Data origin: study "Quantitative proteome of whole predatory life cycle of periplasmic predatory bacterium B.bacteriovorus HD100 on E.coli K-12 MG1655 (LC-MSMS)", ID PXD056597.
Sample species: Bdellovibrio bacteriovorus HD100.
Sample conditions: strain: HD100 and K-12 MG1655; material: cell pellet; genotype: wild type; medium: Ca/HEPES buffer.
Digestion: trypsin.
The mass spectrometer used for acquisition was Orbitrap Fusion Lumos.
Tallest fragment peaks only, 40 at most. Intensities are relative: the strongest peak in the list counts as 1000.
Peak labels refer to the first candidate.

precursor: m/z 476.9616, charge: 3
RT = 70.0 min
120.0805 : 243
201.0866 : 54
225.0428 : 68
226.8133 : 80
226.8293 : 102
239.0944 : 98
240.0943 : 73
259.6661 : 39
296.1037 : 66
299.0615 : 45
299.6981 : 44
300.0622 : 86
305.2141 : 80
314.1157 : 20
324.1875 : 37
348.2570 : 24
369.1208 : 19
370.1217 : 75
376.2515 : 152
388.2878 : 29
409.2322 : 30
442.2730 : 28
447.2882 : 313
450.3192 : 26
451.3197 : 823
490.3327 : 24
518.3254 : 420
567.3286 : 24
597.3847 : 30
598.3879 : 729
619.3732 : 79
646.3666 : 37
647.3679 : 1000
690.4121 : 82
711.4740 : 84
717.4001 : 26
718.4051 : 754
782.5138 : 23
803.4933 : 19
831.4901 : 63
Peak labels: 451.3197 is y1 | 598.3879 is y2 | 299.6981 is y2++ | 711.4740 is y3 | 782.5138 is y4 | 376.2515 is b1 | 447.2882 is b2 | 518.3254 is b3 | 647.3679 is b4 | 718.4051 is b5 | 831.4901 is b6 | 348.2570 is a1 | 490.3327 is a3 | 619.3732 is a4 | 690.4121 is a5 | 803.4933 is a6 | 201.0866 is int(AE) | 120.0805 is imm. F | 305.2141 is tag ion
Candidate: (tmtpro)-AAAEALFK(tmtpro) - near certain, 99%
Mods: a TMTpro tag on the N-terminus and a TMTpro tag on K8
Elemental formula: C54[13C]14H111N11[15N]4O17
Precursor error: -0.3 ppm
Intensity explained: 83%
Backbone bonds with an ion: 7 of 7
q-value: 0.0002
From protein: Uncharacterized protein (Bd1920, Q6MLT5)
Protein positions: 88-95
Order taken from the database: none